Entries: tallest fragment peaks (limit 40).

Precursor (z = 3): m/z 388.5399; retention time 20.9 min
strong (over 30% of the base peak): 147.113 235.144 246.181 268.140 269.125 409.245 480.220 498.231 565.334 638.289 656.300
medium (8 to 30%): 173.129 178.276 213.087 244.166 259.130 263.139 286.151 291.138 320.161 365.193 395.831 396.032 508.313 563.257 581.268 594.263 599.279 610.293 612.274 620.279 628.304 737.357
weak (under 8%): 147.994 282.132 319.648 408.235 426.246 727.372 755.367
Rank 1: ERPDTGVYVK
Match probability: 0.99
Alternative assignments: none in contention
Elemental formula: C51H82N14O17; Theoretical neutral mass: 1162.5982 Da; Precursor error: -0.3 ppm; Backbone bonds with an ion: 7 of 9; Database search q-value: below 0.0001; Neutral mass: 1162.598 Da
Assigned peaks: [(147.113, "y1"), (246.181, "y2"), (409.245, "y3"), (508.313, "y4"), (565.334, "y5"), (286.151, "b2"), (498.231, "b4"), (599.279, "b5"), (656.300, "b6"), (755.367, "b7"), (268.140, "b2-18"), (269.125, "b2-17"), (365.193, "b3-18"), (480.220, "b4-18"), (581.268, "b5-18"), (291.138, "b5-18^2+"), (638.289, "b6-18"), (319.648, "b6-18^2+"), (737.357, "b7-18"), (628.304, "a6"), (727.372, "a7"), (213.087, "int PD"), (235.144, "int VY-28"), (263.139, "int VY"), (320.161, "int GVY")]

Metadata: Organisms in this study: Homo sapiens and Mus musculus. Protease for the digest: trypsin. These are HCD spectra acquired on Orbitrap Fusion Lumos.